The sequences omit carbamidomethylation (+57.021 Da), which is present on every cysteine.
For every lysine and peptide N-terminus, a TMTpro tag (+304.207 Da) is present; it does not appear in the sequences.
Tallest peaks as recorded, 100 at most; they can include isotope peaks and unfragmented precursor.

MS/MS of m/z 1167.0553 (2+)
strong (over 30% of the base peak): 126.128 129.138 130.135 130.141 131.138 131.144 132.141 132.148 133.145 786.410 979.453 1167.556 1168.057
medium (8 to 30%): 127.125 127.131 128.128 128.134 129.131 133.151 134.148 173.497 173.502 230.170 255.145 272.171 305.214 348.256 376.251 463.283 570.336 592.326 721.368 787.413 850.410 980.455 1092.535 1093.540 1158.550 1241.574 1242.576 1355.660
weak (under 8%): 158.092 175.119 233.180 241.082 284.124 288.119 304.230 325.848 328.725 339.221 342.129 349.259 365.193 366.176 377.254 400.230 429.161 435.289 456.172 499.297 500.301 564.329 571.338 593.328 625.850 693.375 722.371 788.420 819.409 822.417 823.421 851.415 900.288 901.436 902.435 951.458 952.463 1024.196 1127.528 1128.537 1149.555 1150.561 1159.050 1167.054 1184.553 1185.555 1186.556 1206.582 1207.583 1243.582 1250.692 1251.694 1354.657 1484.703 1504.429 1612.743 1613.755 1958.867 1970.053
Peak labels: 175.119 [y1]; 272.171 [y2]; 400.230 [y3]; 499.297 [y4]; 570.336 [y5]; 786.410 [y7]; 901.436 [y8]; 1127.528 [y10]; 1184.553 [y11]; 1241.574 [y12]; 1354.657 [y13]; 1612.743 [y15]; 376.251 [b1]; 463.283 [b2]; 592.326 [b3]; 721.368 [b4]; 850.410 [b5]; 979.453 [b6]; 1092.535 [b7]; 1149.555 [b8]; 1206.582 [b9]; 158.092 [y1-NH3]; 255.145 [y2-NH3]; 348.256 [a1]; 435.289 [a2]; 564.329 [a3]; 693.375 [a4]; 822.417 [a5]; 951.458 [a6]; 1158.550 [parent-NH3(2+)]; 1167.054 [parent(2+)]; 284.124 [GPE internal]; 288.119 [SEA internal]; 342.129 [PED internal]; 429.161 [PEDS internal]; 305.214 [tag ion]; 126.128 [reporter]; 127.125 [reporter]; 127.131 [reporter]; 128.128 [reporter]; 128.134 [reporter]; 129.131 [reporter]; 129.138 [reporter]; 130.135 [reporter]; 130.141 [reporter]; 131.138 [reporter]; 131.144 [reporter]; 132.141 [reporter]; 132.148 [reporter]; 133.145 [reporter]; 133.151 [reporter]; 134.148 [reporter]; 349.259 [a1+i]; 377.254 [b1+i]; 500.301 [y4+i]; 571.338 [y5+i]; 593.328 [b3+i]; 722.371 [b4+i]; 787.413 [y7+i]; 788.420 [y7+2i]; 823.421 [a5+i]; 851.415 [b5+i]; 902.435 [y8+i]; 952.463 [a6+i]; 980.455 [b6+i]; 1150.561 [b8+i]; 1159.050 [parent-NH3(2+)+i]; 1207.583 [b9+i]; 1242.576 [y12+i]; 1243.582 [y12+2i]; 1613.755 [y15+i]
Top hit: ASEEEEIGGPEDSEAVQPR
Posterior probability: 0.99
Modifications: only the fixed ones; Formula: C90[13C]7H154N24[15N]2O40; Theoretical neutral mass: 2332.0991 Da; Precursor error: -1.3 ppm; Intensity explained: 77%; Bond coverage: 16 of 18; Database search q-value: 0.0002; Stretches of unproven order: P10-E11, S13-E14

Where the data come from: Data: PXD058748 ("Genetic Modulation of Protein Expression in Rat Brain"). The sample was taken from Rattus norvegicus. Conditions of this sample: material: whole brain. Peptides were generated by digestion with trypsin. The fragmentation method was HCD, and the measurements were made on Orbitrap Fusion.